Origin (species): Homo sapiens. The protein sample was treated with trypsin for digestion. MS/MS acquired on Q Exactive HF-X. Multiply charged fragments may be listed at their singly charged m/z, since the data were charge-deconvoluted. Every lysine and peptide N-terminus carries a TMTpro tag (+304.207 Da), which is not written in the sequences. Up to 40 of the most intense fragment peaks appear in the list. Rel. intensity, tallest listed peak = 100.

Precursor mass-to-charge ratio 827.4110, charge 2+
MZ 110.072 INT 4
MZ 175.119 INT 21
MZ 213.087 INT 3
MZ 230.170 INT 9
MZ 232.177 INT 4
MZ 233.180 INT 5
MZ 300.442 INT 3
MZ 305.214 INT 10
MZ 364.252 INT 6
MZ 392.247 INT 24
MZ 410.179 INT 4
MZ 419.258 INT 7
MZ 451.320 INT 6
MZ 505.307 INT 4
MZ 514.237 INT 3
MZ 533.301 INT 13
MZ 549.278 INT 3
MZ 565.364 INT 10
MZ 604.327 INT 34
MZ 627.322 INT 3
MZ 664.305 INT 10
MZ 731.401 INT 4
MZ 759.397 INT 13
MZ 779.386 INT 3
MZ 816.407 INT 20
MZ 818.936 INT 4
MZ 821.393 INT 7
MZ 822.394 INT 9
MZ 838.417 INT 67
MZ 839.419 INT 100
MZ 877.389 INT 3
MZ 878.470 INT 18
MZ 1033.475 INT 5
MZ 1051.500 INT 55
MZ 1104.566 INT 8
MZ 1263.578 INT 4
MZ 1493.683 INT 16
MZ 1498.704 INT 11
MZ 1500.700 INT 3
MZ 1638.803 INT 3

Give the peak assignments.
175.119 = y1; 514.237 = y4; 627.322 = y5; 838.417 = y7; 392.247 = b1; 604.327 = b3; 816.407 = b5; 410.179 = y3-NH3; 821.393 = y7-NH3; 1033.475 = y9-NH3; 364.252 = a1; 549.278 = internal-PNLSH; 664.305 = internal-PNLSHD; 110.072 = imm H; 305.214 = tag ion

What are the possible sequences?
SPDPDPNLSHDR
Conf.: high, 99%

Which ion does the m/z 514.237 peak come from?
The peak at m/z 514.237 is y4: the last 4 residues (SHDR), charge 1+.

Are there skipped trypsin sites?
It has none.